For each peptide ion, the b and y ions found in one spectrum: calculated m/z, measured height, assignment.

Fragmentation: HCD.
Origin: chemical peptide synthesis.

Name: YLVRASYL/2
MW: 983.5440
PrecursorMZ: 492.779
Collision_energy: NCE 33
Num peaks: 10
132.102 23 y1
277.155 11 b2
295.165 8 y2
532.324 6 b4
603.361 3 b5
609.336 13 y5
690.393 37 b6
708.404 100 y6
821.488 39 y7
853.457 24 b7

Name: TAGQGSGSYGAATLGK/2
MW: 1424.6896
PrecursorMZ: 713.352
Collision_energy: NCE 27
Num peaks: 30
147.113 4 y1
173.092 35 b2
204.134 25 y2
230.114 6 b3
317.218 13 y3
358.172 20 b4
415.194 6 b5
418.266 17 y4
489.303 13 y5
502.226 2 b6
534.770 2 y12++
559.247 1 b7
560.340 5 y6
598.799 11 y13++
617.362 27 y7
627.310 29 y14++
646.279 1 b8
662.828 4 y15++
780.425 21 y8
809.342 2 b9
867.457 18 y9
924.479 43 y10
937.401 3 b11
1008.438 2 b12
1011.511 32 y11
1068.532 100 y12
1109.486 2 b13
1196.591 3 y13
1222.570 2 b14
1253.612 20 y14

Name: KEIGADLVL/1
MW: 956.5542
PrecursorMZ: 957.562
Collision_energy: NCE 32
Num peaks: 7
258.145 25 b2
371.229 55 b3
428.250 19 b4
499.287 49 b5
614.314 100 b6
727.398 84 b7
826.467 86 b8

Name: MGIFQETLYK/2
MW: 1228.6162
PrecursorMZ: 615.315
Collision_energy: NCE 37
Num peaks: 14
147.113 36 y1
189.069 100 b2
302.153 39 b3
310.176 71 y2
327.179 3 y5++
423.260 29 y3
449.222 2 b4
464.742 2 y7++
524.308 43 y4
653.350 36 y5
781.409 32 y6
928.477 63 y7
1041.562 4 y8
1098.583 19 y9

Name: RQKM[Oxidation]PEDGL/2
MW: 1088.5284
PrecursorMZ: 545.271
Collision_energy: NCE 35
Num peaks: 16
132.102 22 y1
189.123 28 y2
285.167 14 b2
304.150 10 y3
329.179 10 b5++
393.700 75 b6++
413.262 67 b3
433.193 5 y4
451.213 76 b7++
479.724 18 b8++
530.246 72 y5
560.297 100 b4
677.281 5 y6
786.393 27 b6
901.420 9 b7
958.441 13 b8

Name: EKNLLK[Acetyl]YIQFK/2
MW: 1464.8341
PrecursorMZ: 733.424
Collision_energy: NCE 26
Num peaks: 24
147.113 15 y1
258.145 18 b2
294.181 41 y2
372.188 23 b3
422.240 35 y3
485.272 17 b4
491.292 1 y7++
535.324 27 y4
547.834 1 y8++
586.837 2 b9++
598.356 15 b5
604.856 3 y9++
660.372 6 b10++
668.903 32 y10++
698.387 71 y5
768.461 20 b6
868.493 100 y6
931.525 9 b7
981.577 85 y7
1044.609 18 b8
1094.661 40 y8
1172.667 17 b9
1208.704 94 y9
1319.736 8 b10

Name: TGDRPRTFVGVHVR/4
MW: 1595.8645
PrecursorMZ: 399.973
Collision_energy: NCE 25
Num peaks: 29
159.076 2 b2
175.119 12 y1
206.127 56 y3++
255.661 5 y4++
274.103 2 b3
274.187 40 y2
284.172 5 y5++
311.163 1 b8+++
333.706 2 y6++
342.183 3 b6++
363.193 2 b10+++
389.896 7 y10+++
396.216 9 b11+++
407.240 2 y7++
411.246 55 y3
430.204 3 b4
441.902 7 b12+++
441.930 7 y11+++
466.241 18 b8++
474.925 4 b13+++
499.280 10 y13+++
510.315 4 y4
515.775 7 b9++
544.286 100 b10++
567.336 11 y5
584.341 2 y10++
593.820 68 b11++
662.349 3 b12++
666.405 2 y6